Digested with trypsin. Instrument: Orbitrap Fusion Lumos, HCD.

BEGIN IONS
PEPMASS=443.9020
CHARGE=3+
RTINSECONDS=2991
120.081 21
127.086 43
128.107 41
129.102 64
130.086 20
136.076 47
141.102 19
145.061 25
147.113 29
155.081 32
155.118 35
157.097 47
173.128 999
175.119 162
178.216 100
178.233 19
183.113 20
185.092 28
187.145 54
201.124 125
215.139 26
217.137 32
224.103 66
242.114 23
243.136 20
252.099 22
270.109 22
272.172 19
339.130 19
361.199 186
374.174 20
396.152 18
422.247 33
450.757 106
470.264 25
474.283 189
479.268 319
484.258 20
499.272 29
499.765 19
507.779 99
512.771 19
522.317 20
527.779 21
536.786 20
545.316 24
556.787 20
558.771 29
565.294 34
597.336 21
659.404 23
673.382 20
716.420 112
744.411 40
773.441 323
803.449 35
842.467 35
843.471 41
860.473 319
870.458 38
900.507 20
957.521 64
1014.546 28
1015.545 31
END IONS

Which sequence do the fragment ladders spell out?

The precursor at m/z 443.9020 with charge 3+ has a neutral mass of 1328.684 Da.

y-ion series, C-terminus onward, starting at 19.018 (water plus a proton):
y1 175.119: +156.101 = R
y2 361.199: +186.080 = W
y3 474.283: +113.084 = L/I
y? 716.420: +242.137 = maybe E + L/I, or K + N; order not shown
y? 773.441: +57.021 = G
y? 860.473: +87.032 = S
y? 957.521: +97.048 = P
y? 1014.546: +57.025 = G
What is left from the last y ion to MH+: 315.15 = unidentified residues

Putting the steps together: {315.15}GPSG{242.137}LWR. This is not a full sequence. Any L could be I.

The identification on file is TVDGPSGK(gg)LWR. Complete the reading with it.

315.15: TVD, 315.143 by calculation
242.137: K(gg), 242.138 by calculation
Total: 1328.684 Da calculated, 1328.684 Da from the precursor.

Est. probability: 99%
Peak assignments: 175.119 (y1) | 361.199 (y2) | 474.283 (y3) | 716.420 (y4) | 773.441 (y5) | 860.473 (y6) | 957.521 (y7) | 479.268 (y7^2) | 1014.546 (y8) | 507.779 (y8^2) | 565.294 (y9^2) | 201.124 (b2) | 842.467 (y6-H2O) | 470.264 (y7-H2O^2) | 183.113 (b2-H2O) | 173.128 (a2) | 127.086 (internal GP-CO) | 145.061 (internal SG) | 155.081 (internal GP) | 157.097 (internal PS-CO) | 185.092 (internal PS) | 224.103 (internal GPS-H2O) | 242.114 (internal GPS) | 270.109 (internal DGP) | 597.336 (internal PSGK(gg)L) | 1015.545 (y8 M+1)